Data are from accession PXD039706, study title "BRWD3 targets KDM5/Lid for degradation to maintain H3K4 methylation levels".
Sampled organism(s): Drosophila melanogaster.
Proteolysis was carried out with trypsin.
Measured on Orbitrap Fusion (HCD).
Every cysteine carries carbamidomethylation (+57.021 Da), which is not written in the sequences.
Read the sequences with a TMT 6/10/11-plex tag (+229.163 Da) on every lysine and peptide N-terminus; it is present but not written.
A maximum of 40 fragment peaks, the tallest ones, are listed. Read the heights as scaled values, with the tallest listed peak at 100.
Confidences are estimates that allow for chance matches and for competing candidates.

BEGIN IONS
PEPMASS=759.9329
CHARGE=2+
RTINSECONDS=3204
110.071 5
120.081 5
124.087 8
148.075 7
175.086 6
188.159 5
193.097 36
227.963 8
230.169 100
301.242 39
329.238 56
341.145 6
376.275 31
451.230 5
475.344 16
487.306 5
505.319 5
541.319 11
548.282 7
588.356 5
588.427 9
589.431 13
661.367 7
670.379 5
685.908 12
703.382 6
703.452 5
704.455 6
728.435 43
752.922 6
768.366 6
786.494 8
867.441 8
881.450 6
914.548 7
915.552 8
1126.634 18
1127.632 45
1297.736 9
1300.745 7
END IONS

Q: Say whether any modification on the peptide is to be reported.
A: Yes (oxidation on M5).

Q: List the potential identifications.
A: VPDQM[Oxidation]DIVK
Conf.: high

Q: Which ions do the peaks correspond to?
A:
m/z 376.275: y1
m/z 475.344: y2
m/z 588.427: y3
m/z 703.452: y4
m/z 329.238: b1
m/z 541.319: b3
m/z 786.494: y5-CH4SO
m/z 914.548: y6-CH4SO
m/z 1126.634: y8-CH4SO
m/z 867.441: b6-CH4SO
m/z 301.242: a1
m/z 341.145: int PDQ
m/z 230.169: cleaved tag
m/z 915.552: y6-CH4SO isotope

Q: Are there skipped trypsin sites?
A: No site was missed.

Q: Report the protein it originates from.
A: Small ribosomal subunit protein eS19A (RpS19a, P39018), residues 30 to 38.

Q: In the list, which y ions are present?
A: y1, y2, y3 and y4.